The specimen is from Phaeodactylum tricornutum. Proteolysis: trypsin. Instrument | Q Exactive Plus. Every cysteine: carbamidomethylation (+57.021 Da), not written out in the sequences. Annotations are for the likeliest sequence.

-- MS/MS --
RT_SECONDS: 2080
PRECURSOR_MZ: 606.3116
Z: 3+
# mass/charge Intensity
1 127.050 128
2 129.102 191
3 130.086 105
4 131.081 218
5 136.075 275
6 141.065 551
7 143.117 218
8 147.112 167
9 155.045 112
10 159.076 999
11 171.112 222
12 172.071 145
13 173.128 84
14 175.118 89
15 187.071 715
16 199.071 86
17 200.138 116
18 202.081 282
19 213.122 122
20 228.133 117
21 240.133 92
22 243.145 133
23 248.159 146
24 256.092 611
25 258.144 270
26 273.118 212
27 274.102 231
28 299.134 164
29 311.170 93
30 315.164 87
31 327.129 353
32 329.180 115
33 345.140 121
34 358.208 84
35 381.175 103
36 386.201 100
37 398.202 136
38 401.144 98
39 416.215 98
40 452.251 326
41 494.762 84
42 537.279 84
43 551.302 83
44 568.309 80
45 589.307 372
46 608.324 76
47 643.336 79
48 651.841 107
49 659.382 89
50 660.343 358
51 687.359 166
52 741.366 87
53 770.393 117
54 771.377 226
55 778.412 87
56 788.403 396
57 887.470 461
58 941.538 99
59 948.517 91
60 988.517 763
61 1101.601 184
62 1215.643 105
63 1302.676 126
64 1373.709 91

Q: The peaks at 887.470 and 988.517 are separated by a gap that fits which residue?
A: The match is threonine (T): gap 101.047, residue mass 101.048.

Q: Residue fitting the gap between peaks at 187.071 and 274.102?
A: Difference 87.031, in line with serine (S) (residue mass 87.032).

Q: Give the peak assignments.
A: y1+ at 147.112, y2+ at 248.159, y4+ at 452.251, y5+ at 589.307, y6+ at 660.343, y7+ at 788.403, y8+ at 887.470, y9+ at 988.517, y9++ at 494.762, y10+ at 1101.601, y10++ at 551.302, y11+ at 1215.643, y11++ at 608.324, y12+ at 1302.676, y12++ at 651.841, y13+ at 1373.709, y13++ at 687.359, b2+ at 187.071, b3+ at 274.102, b4+ at 345.140, y1-H2O+ at 129.102, y1-NH3+ at 130.086, y7-H2O+ at 770.393, y7-NH3+ at 771.377, b3-H2O+ at 256.092, b4-H2O+ at 327.129, a2+ at 159.076, int(AV-CO) at 143.117, int(AV) at 171.112, int(NL-CO) at 200.138, int(SN) at 202.081, int(NL) at 228.133, int(SAV-H2O) at 240.133, int(SAV) at 258.144, int(ASN) at 273.118, int(NLT-H2O) at 311.170, int(SNL) at 315.164, int(NLT) at 329.180, int(ASNL) at 386.201, int(SNLT) at 416.215

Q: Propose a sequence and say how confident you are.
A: GESAVASNLTVQAHGFTK [near certain]

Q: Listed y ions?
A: y1, y2, y4, y5, y6, y7, y8, y9, y10, y11, y12 and y13.

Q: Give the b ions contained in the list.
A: b2, b3 and b4.